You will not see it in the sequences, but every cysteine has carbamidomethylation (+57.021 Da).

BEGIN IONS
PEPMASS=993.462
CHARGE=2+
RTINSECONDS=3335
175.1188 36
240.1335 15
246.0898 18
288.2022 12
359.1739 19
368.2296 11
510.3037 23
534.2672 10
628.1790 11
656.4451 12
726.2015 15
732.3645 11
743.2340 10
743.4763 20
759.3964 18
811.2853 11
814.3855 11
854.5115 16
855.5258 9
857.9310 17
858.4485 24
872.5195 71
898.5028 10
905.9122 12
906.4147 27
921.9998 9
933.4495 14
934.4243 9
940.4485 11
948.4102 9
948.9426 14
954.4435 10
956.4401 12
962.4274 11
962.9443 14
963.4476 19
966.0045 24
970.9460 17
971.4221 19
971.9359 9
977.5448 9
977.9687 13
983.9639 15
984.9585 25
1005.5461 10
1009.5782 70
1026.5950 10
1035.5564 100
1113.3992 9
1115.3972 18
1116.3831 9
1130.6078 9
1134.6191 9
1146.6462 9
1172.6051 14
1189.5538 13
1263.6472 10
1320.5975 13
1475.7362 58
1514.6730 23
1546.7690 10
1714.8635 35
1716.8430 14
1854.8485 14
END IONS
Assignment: MNIIGHMQQGGSPTPFDR (confidence 90%)
Mods: none
Explained intensity: 19%
Cleavages seen: 9 of 17
Protein: ATP-dependent 6-phosphofructokinase (100115310, A0A7M7HAR5)
Precursor neutral mass: 1984.909 Da
Residues whose order the peaks leave open: M1-N2, G5-H6, G10-S12, P13-T14, P15-D17
Annotated peaks:
175.1188: y(1)
246.0898: b(2)
359.1739: b(3)
534.2672: y(4)
732.3645: y(6)
814.3855: y(15)^2
906.4147: b(17)^2
933.4495: y(9)
984.9585: precursor-NH3^2
1189.5538: y(11)
1320.5975: y(12)
1514.6730: y(14)

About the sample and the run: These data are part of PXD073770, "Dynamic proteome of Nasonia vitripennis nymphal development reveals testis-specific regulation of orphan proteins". Sample species: Nasonia vitripennis. Digest: trypsin. Data acquired on Q Exactive HF.